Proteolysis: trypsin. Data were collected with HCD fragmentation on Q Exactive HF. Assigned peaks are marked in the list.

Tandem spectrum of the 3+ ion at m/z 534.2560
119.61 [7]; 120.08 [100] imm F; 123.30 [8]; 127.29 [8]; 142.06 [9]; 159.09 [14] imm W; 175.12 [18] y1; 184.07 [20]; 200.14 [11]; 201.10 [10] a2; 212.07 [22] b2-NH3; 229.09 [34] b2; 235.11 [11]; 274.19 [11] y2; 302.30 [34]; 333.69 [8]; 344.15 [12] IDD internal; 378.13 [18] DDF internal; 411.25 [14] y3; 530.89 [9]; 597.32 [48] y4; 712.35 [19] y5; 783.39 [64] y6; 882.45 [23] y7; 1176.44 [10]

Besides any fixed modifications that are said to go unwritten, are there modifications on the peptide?
No, nothing to report.

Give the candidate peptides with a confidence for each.
NNIDDFVADWHVR
Estimated confidence: 99%
Runners-up: n/a

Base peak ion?
m/z 120.08, ion imm F, the immonium ion of phenylalanine.